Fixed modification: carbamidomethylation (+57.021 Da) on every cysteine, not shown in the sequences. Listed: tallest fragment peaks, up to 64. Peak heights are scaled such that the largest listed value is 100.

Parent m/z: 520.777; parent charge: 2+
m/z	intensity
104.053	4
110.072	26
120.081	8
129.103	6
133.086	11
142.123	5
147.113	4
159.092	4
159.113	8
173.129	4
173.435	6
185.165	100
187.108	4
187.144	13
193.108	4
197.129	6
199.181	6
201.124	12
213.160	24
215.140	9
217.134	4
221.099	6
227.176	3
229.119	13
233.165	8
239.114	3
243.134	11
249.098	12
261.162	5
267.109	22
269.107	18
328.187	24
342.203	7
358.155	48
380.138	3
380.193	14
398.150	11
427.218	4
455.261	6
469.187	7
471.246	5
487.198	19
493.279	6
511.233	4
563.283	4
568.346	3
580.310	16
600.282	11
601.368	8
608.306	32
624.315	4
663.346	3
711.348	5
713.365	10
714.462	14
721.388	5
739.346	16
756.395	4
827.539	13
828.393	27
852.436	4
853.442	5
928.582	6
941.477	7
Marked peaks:
  221.099 y2 +MA
  358.155 y3 +H
  487.198 y4 +E
  600.282 y5 +I
  713.365 y6 +L
  828.393 y7 +D
  941.477 y8 +L
  471.246 y8²⁺
  213.160 b2 +VL
  328.187 b3 +D
  469.187 y4-H2O
  185.165 a2
  199.181 LI-CO internal
  201.124 LD-CO internal
  215.140 IE-CO internal
  227.176 LI internal
  229.119 LD internal
  239.114 EH-CO internal
  243.134 IE internal
  249.098 EH-H2O internal
  267.109 EH internal
  269.107 HM internal
  342.203 LDL internal
  380.138 EHM-H2O internal
  380.193 IEH internal
  398.150 EHM internal
  493.279 LIEH internal
  511.233 IEHM internal
  104.053 M immonium
  110.072 H immonium
Top candidate: VLDLIEHMA
Reliability: almost certain, 99%
Modified residues: none
Elemental formula: C46H77N11O14S
Explained intensity: 65%
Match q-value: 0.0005
Observed mass: 1039.539 Da
Peptide ends: one end was not made by the enzyme
Stretches of unproven order: M8-A9

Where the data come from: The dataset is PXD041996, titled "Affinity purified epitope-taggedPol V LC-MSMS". Species: Arabidopsis thaliana. The sample: strain: T87 cell line; material: cultured cells; genotype: stably expressing 3xFLAG-10xHis-NRPE1 and GFP; extract: anti-FLAG affinity purified Pol V complex; medium: JPL3 medium. Protease used: trypsin. Acquisition details: instrument Q Exactive, fragmentation HCD.